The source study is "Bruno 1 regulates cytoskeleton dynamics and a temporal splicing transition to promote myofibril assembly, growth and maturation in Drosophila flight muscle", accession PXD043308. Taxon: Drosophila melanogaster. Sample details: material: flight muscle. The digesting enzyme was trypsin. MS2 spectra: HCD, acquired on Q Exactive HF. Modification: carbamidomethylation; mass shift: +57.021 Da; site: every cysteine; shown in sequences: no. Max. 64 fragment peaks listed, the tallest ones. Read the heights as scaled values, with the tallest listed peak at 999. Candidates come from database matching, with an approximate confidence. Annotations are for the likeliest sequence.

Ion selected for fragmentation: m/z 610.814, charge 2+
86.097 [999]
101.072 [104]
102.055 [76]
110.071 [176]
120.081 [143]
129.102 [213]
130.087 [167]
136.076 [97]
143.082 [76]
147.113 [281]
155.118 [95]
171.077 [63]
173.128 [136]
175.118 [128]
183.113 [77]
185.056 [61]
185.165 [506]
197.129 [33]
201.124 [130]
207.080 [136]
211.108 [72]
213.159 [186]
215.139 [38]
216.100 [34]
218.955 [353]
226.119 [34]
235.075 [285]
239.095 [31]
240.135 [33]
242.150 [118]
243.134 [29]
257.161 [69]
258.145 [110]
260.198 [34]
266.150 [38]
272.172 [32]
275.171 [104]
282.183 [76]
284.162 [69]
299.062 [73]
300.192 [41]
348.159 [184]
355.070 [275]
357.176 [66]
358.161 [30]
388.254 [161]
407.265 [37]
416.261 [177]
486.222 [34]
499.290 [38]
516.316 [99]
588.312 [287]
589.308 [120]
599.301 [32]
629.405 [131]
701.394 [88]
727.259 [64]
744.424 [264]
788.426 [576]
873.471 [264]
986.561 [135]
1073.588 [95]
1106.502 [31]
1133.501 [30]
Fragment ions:
y1 147.113
y2 275.171
y3 388.254
y4 516.316
y5 629.405
y6 744.424
y7 873.471
y8 986.561
y9 1073.588
b2 235.075
b3 348.159
y1-H2O 129.102
y1-NH3 130.087
y2-H2O 257.161
y2-NH3 258.145
y4-NH3 499.290
b2-CH4SO 171.077
b3-CH4SO 284.162
a2 207.080
int DLQ 357.176
int LED 358.161
int EDLQ 486.222
L/I immonium 86.097
Q immonium 101.072
E immonium 102.055
Best match: M[Oxidation]SLEDLQLQK
P(correct): 99%
PTMs: oxidation on M1 | Molecular formula: C51H89N13O19S | Share of listed intensity explained: 48% | Bond coverage: 9 of 9 | Source protein: Fat-body protein 1 (Fbp1, Q04691) | Position in protein: 33-42 | Organism: Drosophila melanogaster | Observed mass: 1219.613 Da